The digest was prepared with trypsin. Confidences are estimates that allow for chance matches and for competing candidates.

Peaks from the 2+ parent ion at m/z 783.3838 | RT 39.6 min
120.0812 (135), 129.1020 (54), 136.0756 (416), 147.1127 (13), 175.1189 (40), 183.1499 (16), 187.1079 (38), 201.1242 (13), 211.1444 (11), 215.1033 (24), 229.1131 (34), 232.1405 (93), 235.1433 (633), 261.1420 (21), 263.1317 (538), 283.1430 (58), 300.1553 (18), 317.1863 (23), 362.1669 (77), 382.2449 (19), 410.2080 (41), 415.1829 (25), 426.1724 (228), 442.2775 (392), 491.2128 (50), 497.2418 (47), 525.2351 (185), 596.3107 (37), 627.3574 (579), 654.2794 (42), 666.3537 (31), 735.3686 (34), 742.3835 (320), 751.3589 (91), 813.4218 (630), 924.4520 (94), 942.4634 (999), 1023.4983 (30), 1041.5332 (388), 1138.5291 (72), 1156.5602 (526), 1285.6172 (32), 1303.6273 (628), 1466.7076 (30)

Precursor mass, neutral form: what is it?
The neutral mass is 1564.753 Da, from (m/z − 1.00728) × 2.

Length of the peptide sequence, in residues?
The peptide has 14 residues.

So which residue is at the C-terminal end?
Arginine, symbol R.

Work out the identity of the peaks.
120.08 [imm F]; 136.08 [imm Y]; 175.12 [y1]; 183.15 [int PL-CO]; 187.11 [int DV-CO]; 211.14 [int PL]; 215.10 [int DV]; 232.14 [y2]; 235.14 [a2]; 300.16 [int VEA]; 410.21 [b3]; 415.18 [int DVEA]; 442.28 [y4]; 491.21 [int FDVE]; 497.24 [a4]; 525.24 [b4]; 627.36 [y6]; 742.38 [y7]; 813.42 [y8]; 924.45 [y9-H2O]; 942.46 [y9]; 1041.53 [y10]; 1156.56 [y11]; 1285.62 [y12-H2O]; 1303.63 [y12]

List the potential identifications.
VYFDVEADGQPLGR [99%]

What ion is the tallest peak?
Ion: y9. m/z: 942.4634. Corresponds to the last 9 residues (EADGQPLGR), charge 1+.